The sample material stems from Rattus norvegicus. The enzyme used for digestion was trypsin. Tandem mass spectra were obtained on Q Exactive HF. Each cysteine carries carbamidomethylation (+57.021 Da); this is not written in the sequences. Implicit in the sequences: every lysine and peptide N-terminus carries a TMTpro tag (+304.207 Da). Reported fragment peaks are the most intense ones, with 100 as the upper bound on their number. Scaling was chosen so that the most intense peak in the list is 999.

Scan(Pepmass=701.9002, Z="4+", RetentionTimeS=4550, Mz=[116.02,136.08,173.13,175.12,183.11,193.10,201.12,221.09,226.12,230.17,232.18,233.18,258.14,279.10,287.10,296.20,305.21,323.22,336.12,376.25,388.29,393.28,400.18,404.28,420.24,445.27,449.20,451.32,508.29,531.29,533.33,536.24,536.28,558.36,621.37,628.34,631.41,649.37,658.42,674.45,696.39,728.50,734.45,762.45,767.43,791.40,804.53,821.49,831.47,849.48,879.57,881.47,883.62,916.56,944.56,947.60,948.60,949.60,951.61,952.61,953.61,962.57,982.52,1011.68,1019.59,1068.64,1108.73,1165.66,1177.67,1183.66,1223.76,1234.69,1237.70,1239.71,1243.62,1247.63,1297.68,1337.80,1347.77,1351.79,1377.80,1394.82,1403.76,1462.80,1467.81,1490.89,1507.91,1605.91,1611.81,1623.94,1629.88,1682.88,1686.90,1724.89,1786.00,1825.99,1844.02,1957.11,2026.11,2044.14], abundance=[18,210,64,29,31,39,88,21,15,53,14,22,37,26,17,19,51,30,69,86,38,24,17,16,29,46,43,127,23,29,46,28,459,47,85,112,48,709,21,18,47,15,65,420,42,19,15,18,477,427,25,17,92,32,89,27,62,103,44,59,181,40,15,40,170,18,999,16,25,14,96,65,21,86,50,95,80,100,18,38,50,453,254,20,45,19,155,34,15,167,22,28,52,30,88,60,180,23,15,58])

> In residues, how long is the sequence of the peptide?
A total of 17 residues.

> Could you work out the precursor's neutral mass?
Take the m/z, subtract 1.00728, multiply what remains by 4, and you get 2803.572 Da.

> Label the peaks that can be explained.
y1 451.32
y2 883.62
y3 1011.68
y4 1108.73
y5 1223.76
y6 1337.80
y7 1394.82
y8 1507.91
y10 1786.00
b1 376.25
b2 536.28
b3 649.37
b4 762.45
b5 849.48
b6 962.57
b7 1019.59
b9 1297.68
y7-17 1377.80
y8-17 1490.89
y9-17 1605.91
y11-17 1825.99
y13-17 2026.11
b5-18 831.47
b6-18 944.56
a2 508.29
a3 621.37
a4 734.45
a5 821.49
IS-28 internal 173.13
IS-18 internal 183.11
GY-28 internal 193.10
IS internal 201.12
GY internal 221.09
PQ internal 226.12
SLG internal 258.14
YD internal 279.10
GND internal 287.10
GYD internal 336.12
DIGN internal 400.18
LGYD internal 449.20
PQK internal 658.42
immonium Y 136.08
intact tag 305.21

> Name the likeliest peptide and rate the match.
1) ACLISLGYDIGNDPQKK | 0.99